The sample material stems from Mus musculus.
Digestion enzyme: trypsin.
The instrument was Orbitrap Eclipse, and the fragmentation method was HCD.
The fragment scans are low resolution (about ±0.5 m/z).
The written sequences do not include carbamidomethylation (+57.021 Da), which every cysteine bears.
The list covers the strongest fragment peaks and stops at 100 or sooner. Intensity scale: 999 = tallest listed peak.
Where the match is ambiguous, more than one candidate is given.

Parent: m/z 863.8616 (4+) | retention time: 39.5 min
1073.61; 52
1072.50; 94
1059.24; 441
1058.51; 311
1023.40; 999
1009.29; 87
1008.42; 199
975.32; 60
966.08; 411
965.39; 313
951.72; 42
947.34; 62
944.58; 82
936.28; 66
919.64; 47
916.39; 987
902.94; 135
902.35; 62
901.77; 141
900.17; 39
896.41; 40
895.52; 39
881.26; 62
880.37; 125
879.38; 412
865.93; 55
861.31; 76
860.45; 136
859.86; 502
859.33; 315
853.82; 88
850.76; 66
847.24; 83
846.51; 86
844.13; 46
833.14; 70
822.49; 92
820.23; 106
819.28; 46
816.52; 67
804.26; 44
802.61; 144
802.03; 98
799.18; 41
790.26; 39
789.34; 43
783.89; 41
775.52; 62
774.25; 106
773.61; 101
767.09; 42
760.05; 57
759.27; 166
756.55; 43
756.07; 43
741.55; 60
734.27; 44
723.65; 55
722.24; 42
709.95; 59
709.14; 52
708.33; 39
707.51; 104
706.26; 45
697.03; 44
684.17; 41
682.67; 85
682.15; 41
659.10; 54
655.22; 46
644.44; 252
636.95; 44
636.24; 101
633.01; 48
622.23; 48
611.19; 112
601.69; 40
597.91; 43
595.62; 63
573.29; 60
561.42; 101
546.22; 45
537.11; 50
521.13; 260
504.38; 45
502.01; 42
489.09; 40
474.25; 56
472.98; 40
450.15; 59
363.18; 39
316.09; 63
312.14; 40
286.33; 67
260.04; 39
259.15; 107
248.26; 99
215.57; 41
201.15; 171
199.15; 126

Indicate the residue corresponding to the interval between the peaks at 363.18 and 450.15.
Measured gap 86.97 versus residue mass 87.03: a match to serine (S).

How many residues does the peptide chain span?
31 residues in total.

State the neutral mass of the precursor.
3451.417 Da, where the mass equals 4 times (m/z − 1.00728).

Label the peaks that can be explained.
b17²⁺ (1023.40), y9 (879.38), b16²⁺ (965.39), b18²⁺ (1058.51), y5 (521.13), y10 (1008.42), b6 (759.27), b13²⁺ (802.61), b2-NH3 (199.15), y9 iso1 (880.37), b15³⁺ (611.19), y7 (707.51), y6 (636.24), y2 (248.26), y8 (822.49), y10 iso1 (1009.29), b17³⁺ (682.67), y4 (450.15), y7 iso1 (708.33), y3 (363.18)

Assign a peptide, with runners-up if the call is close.
* SQREEERDEEEEGNIVDAEAEEGDADASDTK (confidence 0.99)

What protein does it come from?
DNA-directed RNA polymerase I subunit RPA1 (Polr1a, O35134), residues 1393 to 1423.

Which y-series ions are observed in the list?
y2, y3, y4, y5, y6, y7, y8, y9 and y10.

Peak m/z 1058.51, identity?
Ion: b18²⁺. m/z: 1058.51. Corresponds to the first 18 residues (SQREEERDEEEEGNIVDA), charge 2+.

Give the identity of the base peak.
The ion b17²⁺ accounts for m/z 1023.40: the first 17 residues (SQREEERDEEEEGNIVD), charge 2+.